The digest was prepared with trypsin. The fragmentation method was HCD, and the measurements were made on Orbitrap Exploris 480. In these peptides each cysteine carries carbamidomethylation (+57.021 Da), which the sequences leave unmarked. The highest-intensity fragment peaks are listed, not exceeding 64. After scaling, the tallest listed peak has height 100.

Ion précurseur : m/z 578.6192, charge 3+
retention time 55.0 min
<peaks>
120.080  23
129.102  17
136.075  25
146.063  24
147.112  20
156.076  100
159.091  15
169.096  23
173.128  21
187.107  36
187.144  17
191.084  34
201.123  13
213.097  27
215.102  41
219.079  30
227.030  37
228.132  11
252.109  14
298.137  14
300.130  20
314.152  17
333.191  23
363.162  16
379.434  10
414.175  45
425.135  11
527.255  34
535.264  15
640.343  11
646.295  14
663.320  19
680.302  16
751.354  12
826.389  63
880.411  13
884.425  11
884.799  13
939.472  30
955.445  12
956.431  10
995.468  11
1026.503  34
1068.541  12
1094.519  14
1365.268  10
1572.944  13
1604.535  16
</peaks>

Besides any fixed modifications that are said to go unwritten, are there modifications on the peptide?
None to report.

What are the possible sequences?
1) VDTVNHLADELINSGH (99%)

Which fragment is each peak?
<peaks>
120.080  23 none
129.102  17 none
136.075  25 none
146.063  24 none
147.112  20 none
156.076  100 y1
159.091  15 none
169.096  23 none
173.128  21 none
187.107  36 a2
187.144  17 none
191.084  34 none
201.123  13 none
213.097  27 y2
215.102  41 b2
219.079  30 none
227.030  37 none
228.132  11 none
252.109  14 none
298.137  14 b3-H2O
300.130  20 y3
314.152  17 none
333.191  23 none
363.162  16 none
379.434  10 none
414.175  45 y4
425.135  11 none
527.255  34 y5
535.264  15 none
640.343  11 y6
646.295  14 none
663.320  19 none
680.302  16 none
751.354  12 none
826.389  63 none
880.411  13 none
884.425  11 none
884.799  13 none
939.472  30 none
955.445  12 y9
956.431  10 none
995.468  11 none
1026.503  34 none
1068.541  12 y10
1094.519  14 b10
1365.268  10 none
1572.944  13 none
1604.535  16 none
</peaks>

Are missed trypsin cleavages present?
No.

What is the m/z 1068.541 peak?
The ion at m/z 1068.541 is y10, corresponding to the last 10 residues (LADELINSGH), charge 1+.

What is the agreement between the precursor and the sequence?
A theoretical m/z of 578.6200 puts the error at -1.3 ppm.

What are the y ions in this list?
y1, y2, y3, y4, y5, y6, y9 and y10.